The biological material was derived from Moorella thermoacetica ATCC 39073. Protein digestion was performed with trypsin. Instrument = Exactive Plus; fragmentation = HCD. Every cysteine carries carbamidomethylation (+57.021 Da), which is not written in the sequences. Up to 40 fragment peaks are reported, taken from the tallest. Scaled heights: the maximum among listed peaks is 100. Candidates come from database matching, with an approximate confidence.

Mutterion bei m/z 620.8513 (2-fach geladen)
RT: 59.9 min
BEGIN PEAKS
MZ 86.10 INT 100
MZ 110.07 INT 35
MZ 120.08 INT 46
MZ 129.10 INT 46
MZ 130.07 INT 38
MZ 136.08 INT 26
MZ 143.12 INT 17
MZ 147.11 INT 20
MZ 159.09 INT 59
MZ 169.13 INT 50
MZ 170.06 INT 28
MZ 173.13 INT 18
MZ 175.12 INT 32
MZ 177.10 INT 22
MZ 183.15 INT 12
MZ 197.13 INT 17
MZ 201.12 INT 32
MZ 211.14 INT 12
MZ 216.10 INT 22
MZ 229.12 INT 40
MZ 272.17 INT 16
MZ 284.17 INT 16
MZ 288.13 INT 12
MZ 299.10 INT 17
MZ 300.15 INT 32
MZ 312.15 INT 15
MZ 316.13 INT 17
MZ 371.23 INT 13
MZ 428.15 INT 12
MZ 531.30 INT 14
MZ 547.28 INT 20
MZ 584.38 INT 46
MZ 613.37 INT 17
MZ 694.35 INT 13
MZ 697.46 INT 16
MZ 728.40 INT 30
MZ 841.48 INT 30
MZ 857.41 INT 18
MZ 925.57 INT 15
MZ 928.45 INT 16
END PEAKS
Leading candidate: WEEVLPLVQK, 0.90
Chemical formula: C59H93N13O16 | Precursor mass error: +1.4 ppm | Intensity explained: 31% | Bond coverage: 4 of 9 | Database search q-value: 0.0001 | Neutral mass: 1239.688 Da | Order not shown by the fragments: W1-E2, E3-V4, P6-Q9
Ions assigned: 86.10 (immonium L/I), 159.09 (immonium W), 129.10 (y1-H2O), 584.38 (y5), 147.11 (y1), 316.13 (b2), 697.46 (y6), 925.57 (y8), 288.13 (a2)